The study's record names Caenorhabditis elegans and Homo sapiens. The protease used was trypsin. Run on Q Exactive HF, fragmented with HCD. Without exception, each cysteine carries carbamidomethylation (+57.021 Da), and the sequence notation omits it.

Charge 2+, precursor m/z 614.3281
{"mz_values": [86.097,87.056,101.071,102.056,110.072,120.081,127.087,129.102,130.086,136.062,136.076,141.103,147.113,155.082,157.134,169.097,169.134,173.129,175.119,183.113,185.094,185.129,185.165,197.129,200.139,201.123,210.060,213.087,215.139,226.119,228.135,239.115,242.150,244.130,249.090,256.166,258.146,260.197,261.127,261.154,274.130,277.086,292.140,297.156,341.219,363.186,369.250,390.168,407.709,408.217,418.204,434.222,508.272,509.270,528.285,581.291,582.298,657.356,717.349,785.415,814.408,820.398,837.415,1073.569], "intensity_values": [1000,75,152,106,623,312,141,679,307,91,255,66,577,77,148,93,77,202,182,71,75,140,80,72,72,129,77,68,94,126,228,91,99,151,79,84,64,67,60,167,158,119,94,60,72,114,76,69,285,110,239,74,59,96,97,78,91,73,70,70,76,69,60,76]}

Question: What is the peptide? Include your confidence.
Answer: GPHTVNITFNK - almost certain

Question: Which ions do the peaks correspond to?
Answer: 86.097 = imm(L/I), 87.056 = imm(N), 110.072 = imm(H), 120.081 = imm(F), 127.087 = a_2, 129.102 = y_1-18, 130.086 = y_1-17, 147.113 = y_1, 155.082 = b_2, 173.129 = TV-28 internal, 183.113 = TV-18 internal, 197.129 = IT-18 internal, 200.139 = NI-28 internal, 201.123 = TV internal, 215.139 = IT internal, 228.135 = NI internal, 239.115 = HT internal, 244.130 = y_2-17, 261.154 = y_2, 274.130 = b_3-18, 292.140 = b_3, 408.217 = y_3, 509.270 = y_4, 528.285 = y_9-18^2, 1073.569 = y_9

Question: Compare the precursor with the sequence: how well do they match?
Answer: That is an error of +0.7 ppm, since the calculated m/z is 614.3277.

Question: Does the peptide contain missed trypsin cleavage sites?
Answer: Count: 0.

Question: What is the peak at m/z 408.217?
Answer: Ion y_3 is the peak at m/z 408.217: the last 3 residues (FNK), charge 1+.

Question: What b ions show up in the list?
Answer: b2 and b3.